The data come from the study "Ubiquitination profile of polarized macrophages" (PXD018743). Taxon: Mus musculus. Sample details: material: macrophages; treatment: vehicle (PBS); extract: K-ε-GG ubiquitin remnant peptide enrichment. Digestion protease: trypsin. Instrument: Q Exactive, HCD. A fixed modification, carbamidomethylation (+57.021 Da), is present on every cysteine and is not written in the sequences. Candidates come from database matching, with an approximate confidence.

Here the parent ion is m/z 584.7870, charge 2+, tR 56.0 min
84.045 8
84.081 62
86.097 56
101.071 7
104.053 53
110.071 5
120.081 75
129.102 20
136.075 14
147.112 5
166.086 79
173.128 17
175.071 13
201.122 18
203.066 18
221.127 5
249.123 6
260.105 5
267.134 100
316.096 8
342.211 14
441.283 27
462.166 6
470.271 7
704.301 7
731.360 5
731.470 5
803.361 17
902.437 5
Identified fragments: 84.045: imm Q-NH3; 101.071: imm Q; 104.053: imm M; 120.081: imm F; 166.086: y1; 173.128: int(VT-CO); 175.071: a2; 201.122: int(VT); 203.066: b2; 249.123: y2-H2O; 260.105: int(MQ); 267.134: y2; 316.096: b3-H2O; 342.211: int(K[GG]V); 441.283: int(K[GG]VV); 462.166: b4; 470.271: int(QK[GG]V); 704.301: b5; 902.437: b7
Ranking:
#1 DSMQK[GG]VVTF | 99%
Modifications: a diglycine remnant of ubiquitin on K5
Formula: C50H81N13O17S
Calculated monoisotopic mass: 1167.5594 Da
Explained intensity: 71%
Cleavages seen: 5 of 8
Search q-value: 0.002
Precursor neutral mass: 1167.559 Da
Residues the ladder does not order: D1-S2, M3-Q4